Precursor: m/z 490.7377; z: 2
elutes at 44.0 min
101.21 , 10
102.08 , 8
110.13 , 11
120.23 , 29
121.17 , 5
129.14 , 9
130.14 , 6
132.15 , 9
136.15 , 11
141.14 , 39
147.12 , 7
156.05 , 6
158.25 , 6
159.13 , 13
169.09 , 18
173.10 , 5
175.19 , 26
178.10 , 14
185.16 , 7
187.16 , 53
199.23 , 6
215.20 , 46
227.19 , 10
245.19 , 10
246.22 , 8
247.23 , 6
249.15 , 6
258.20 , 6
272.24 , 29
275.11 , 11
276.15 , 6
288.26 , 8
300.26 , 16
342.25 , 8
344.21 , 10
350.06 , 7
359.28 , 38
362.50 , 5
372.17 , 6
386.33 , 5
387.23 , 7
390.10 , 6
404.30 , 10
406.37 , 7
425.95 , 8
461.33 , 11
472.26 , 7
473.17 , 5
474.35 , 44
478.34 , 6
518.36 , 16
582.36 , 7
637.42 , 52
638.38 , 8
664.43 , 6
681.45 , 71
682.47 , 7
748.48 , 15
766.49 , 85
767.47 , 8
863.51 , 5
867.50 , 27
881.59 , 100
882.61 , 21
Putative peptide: VDEYDALR (0.99)
Monoisotopic mass: 979.4611 Da; Explained intensity: 50%; Backbone bonds with an ion: 7 of 7; Protein: Outer membrane protein SlpA (slpA, Q9RRB6); Protein positions: 167-174; Organism: Deinococcus radiodurans; Order not shown by the fragments: none
Fragment annotation: [(881.59, "y7"), (766.49, "y6"), (187.16, "a2"), (637.42, "y5"), (215.20, "b2"), (474.35, "y4"), (359.28, "y3"), (175.19, "y1"), (882.61, "y7 iso1"), (748.48, "y6-H2O"), (136.15, "Imm-Y"), (344.21, "b3"), (342.25, "y3-NH3"), (638.38, "y5 iso1"), (288.26, "y2"), (767.47, "y6 iso1"), (158.25, "y1-NH3"), (863.51, "y7-H2O")]

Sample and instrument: The proteins had been digested by trypsin. Tandem mass spectra were obtained by HCD. MS2 resolution: low (0.5 m/z tolerance).